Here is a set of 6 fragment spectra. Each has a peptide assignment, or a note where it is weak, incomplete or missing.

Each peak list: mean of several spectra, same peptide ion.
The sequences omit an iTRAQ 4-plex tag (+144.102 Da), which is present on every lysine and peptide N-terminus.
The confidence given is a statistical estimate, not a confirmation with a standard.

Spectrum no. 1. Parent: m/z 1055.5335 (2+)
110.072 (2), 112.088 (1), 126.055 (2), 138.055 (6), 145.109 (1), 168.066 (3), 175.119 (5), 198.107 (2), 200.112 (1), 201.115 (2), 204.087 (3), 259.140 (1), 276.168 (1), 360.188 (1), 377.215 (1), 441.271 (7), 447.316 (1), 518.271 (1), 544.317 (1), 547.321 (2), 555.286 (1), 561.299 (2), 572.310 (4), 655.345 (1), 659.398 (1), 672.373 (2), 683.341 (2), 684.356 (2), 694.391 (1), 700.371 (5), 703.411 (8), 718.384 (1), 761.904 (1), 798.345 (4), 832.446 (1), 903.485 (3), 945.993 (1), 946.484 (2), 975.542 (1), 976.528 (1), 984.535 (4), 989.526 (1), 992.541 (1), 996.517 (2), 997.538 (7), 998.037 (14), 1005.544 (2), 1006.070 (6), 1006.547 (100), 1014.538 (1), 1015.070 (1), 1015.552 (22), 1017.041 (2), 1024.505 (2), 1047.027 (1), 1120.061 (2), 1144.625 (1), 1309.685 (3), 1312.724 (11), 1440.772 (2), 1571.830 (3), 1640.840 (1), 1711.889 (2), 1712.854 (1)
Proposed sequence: RAS(ph)MQPAQIAEGVGITTR (0.99)
Labelled peaks: 112.09 -> imm R-NH3; 145.11 -> whole tag; 175.12 -> y1; 259.14 -> y2-NH3; 276.17 -> y2; 360.19 -> y3-NH3; 377.22 -> y3; 441.27 -> b3-H3PO4; 547.32 -> y5; 572.31 -> b4-H3PO4; 655.35 -> b11-H3PO4++; 700.37 -> b5-H3PO4; 703.41 -> y7; 761.90 -> b14-H3PO4++; 798.35 -> b5; 832.45 -> y8; 903.49 -> y9; 996.52 -> b8-H3PO4; 1006.55 -> p-H3PO4++; 1047.03 -> p-NH3++; 1144.63 -> y11; 1309.69 -> b11-H3PO4; 1312.72 -> y13; 1440.77 -> y14; 1571.83 -> y15; 1640.84 -> y16-H3PO4; 1711.89 -> y17-H3PO4

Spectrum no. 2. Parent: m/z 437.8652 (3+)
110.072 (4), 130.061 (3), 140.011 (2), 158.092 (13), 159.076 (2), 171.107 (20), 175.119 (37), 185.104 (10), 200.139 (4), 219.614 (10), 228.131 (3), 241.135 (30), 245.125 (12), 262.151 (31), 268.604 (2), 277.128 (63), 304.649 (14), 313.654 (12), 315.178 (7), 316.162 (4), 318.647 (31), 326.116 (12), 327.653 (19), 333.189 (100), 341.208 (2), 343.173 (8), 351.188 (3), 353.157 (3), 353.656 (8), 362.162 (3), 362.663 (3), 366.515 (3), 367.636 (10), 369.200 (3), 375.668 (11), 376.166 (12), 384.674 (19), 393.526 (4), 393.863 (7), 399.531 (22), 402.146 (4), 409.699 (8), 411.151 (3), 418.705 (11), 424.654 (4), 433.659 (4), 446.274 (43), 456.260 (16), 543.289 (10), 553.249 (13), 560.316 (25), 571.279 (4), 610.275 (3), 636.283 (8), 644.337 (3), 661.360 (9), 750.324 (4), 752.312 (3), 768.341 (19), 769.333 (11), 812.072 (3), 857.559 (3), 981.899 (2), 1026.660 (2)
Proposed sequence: SHS(ph)DTNIASR (0.95); alternatively S(ph)HSDTNIASR (0.05)
Labelled peaks (first sequence): 110.07 -> imm H; 158.09 -> y1-NH3; 159.08 -> int(AS); 175.12 -> y1; 185.10 -> b2++; 200.14 -> int(NI-CO); 219.61 -> b3-H3PO4++; 228.13 -> int(NI); 245.13 -> y2-NH3; 262.15 -> y2; 268.60 -> b3++; 277.13 -> b4-H3PO4++; 315.18 -> y3-H2O; 316.16 -> y3-NH3; 326.12 -> b4++; 327.65 -> b5-H3PO4++; 333.19 -> y3; 341.21 -> a2; 351.19 -> b2-H2O; 367.64 -> b5-H2O++; 369.20 -> b2; 384.67 -> b6-H3PO4++; 424.65 -> b6-H2O++; 433.66 -> b6++; 446.27 -> y4; 543.29 -> y5-NH3; 553.25 -> b4-H3PO4; 560.32 -> y5; 644.34 -> y6-NH3; 661.36 -> y6; 768.34 -> b6-H3PO4; 769.33 -> b6-H3PO4 M+1

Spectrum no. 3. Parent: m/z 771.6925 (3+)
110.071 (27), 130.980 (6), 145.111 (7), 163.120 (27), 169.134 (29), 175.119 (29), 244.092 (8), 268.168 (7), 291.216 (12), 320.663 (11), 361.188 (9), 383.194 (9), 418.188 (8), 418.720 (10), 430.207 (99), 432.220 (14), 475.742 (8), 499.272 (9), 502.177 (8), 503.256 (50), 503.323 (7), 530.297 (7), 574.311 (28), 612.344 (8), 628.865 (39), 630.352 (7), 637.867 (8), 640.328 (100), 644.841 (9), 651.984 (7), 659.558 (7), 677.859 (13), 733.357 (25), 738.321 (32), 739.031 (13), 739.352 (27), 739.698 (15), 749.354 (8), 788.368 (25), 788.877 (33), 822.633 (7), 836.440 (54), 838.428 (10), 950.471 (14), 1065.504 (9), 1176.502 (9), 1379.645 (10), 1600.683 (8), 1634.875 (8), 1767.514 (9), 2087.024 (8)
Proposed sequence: SES(ph)PIPVADQDNPVHAQER (0.98)
Labelled peaks: 110.07 -> imm H; 145.11 -> whole tag; 175.12 -> y1; 244.09 -> int(DQ); 268.17 -> int(PVA); 320.66 -> y5++; 361.19 -> b2; 383.19 -> int(PVAD); 418.72 -> y7++; 430.21 -> b3-H3PO4; 432.22 -> y3; 475.74 -> y8++; 503.26 -> y4; 640.33 -> y5; 738.32 -> b5; 739.03 -> p-H3PO4+++; 788.37 -> y14++; 788.88 -> y14++ M+1; 836.44 -> y7; 950.47 -> y8; 1065.50 -> y9; 1379.65 -> y12

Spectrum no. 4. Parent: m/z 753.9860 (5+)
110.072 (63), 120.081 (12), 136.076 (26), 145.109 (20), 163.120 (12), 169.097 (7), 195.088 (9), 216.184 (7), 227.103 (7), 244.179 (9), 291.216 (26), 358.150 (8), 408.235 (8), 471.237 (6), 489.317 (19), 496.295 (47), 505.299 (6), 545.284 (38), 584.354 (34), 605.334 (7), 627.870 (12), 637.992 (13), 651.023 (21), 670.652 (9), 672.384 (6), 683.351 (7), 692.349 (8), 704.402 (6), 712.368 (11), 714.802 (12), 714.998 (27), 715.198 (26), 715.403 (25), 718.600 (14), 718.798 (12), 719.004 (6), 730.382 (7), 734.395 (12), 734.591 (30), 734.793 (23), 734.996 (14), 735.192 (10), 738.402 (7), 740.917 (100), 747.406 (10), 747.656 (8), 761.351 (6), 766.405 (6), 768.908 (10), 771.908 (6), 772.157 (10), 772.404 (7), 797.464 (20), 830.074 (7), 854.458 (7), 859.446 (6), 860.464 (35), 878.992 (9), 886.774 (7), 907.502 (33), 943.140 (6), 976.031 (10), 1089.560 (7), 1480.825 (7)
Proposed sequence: VASLS(ph)PART(ph)PPASLYHGYLPENGVLRPEPTK (0.70); alternatively VAS(ph)LSPART(ph)PPASLYHGYLPENGVLRPEPTK (0.10); alternatively VASLS(ph)PARTPPAS(ph)LYHGYLPENGVLRPEPTK (0.05)
Labelled peaks (first sequence): 110.07 -> imm H; 136.08 -> imm Y; 145.11 -> whole tag; 169.10 -> int(PA); 195.09 -> int(HG); 216.18 -> a1; 227.10 -> int(PE); 244.18 -> b1; 291.22 -> y1; 358.15 -> int(YHG); 471.24 -> int(LYHG); 489.32 -> y3; 496.30 -> int(LRPE); 545.28 -> b9-H3PO4++; 584.35 -> b5-H3PO4; 605.33 -> y15+++; 627.87 -> y10++; 651.02 -> y16+++; 670.65 -> b17+++; 734.40 -> p-H3PO4^5; 734.59 -> p-H3PO4^5 M+1; 734.79 -> p-H3PO4^5 M+2; 735.00 -> p-H3PO4^5 M+3; 740.92 -> y12++; 797.46 -> y13++; 859.45 -> b15-H3PO4++; 860.46 -> y22+++; 878.99 -> y14++; 907.50 -> y15++; 976.03 -> y16++; 1089.56 -> b9-H3PO4; 1480.83 -> y12

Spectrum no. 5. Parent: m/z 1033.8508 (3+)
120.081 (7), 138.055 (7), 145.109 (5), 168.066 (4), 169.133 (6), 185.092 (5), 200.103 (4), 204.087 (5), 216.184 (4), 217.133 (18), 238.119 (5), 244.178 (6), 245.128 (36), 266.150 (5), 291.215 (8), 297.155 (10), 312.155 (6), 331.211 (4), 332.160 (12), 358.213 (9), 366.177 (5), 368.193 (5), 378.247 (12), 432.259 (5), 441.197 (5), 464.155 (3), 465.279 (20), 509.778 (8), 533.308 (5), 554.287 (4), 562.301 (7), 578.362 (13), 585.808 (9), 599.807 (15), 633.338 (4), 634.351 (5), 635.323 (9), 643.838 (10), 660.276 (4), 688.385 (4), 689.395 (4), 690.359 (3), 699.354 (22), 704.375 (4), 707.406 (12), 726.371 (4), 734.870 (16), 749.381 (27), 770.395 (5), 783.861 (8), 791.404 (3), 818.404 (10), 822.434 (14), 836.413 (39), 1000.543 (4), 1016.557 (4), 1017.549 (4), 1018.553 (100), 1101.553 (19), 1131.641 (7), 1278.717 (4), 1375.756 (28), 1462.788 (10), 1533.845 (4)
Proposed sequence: VSTTTDSPVS(ph)PAQAASPFIPVDELSSK (0.98)
Labelled peaks: 120.08 -> imm F; 145.11 -> whole tag; 185.09 -> int(SP); 200.10 -> int(AQ); 216.18 -> a1; 217.13 -> int(PF-CO); 244.18 -> b1; 245.13 -> int(PF); 291.22 -> y1; 297.16 -> int(PAQ); 312.16 -> int(PVD); 331.21 -> b2; 332.16 -> int(SPF); 358.21 -> int(PFI); 368.19 -> int(PAQA); 378.25 -> y2; 432.26 -> b3; 441.20 -> int(PVDE); 464.16 -> int(S(ph)PAQ); 465.28 -> y3; 509.78 -> y8++; 533.31 -> b4; 554.29 -> int(PVDEL); 578.36 -> y4; 634.35 -> b5; 660.28 -> int(PVS(ph)PAQ); 688.39 -> y11++; 689.40 -> y5-H2O; 707.41 -> y5; 749.38 -> b6; 818.40 -> b7-H2O; 822.43 -> y6; 836.41 -> b7; 1000.54 -> y8-H2O; 1018.55 -> y8; 1101.55 -> b10-H3PO4; 1131.64 -> y9; 1278.72 -> y10; 1375.76 -> y11; 1462.79 -> y12; 1533.85 -> y13

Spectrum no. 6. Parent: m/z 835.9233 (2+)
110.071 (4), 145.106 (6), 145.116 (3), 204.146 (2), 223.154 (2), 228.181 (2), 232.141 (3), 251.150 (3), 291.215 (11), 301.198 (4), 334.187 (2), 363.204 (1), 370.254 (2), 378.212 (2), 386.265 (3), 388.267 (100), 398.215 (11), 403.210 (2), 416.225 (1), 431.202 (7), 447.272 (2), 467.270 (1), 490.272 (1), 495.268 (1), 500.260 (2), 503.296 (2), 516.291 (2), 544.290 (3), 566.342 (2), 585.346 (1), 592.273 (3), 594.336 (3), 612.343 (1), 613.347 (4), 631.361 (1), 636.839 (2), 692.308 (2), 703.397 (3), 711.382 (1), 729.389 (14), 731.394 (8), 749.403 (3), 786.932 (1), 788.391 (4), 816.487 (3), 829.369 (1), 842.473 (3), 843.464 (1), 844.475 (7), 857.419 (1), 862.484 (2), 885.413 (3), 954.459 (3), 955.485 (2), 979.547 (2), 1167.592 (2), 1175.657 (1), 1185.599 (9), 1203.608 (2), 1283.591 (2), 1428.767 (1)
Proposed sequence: SPS(ph)PVHLPEDPK (0.95)
Labelled peaks: 110.07 -> imm H; 145.11 -> whole tag; 204.15 -> a1; 223.15 -> int(HL-CO); 232.14 -> b1; 251.15 -> int(HL); 291.22 -> y1; 301.20 -> a2; 334.19 -> int(PVH); 370.25 -> y2-H2O; 388.27 -> y2; 398.22 -> b3-H3PO4; 447.27 -> int(PVHL); 490.27 -> y7++; 495.27 -> b4-H3PO4; 503.30 -> y3; 594.34 -> b5-H3PO4; 692.31 -> b5; 711.38 -> y5-H2O; 729.39 -> y5; 731.39 -> b6-H3PO4; 786.93 -> p-H3PO4++; 829.37 -> b6; 842.47 -> y6; 843.46 -> y6 M+1; 844.48 -> b7-H3PO4; 979.55 -> y7; 1175.66 -> y9; 1185.60 -> b10-H3PO4; 1283.59 -> b10

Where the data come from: The sample was prepared from Mus musculus. Fragmentation = HCD.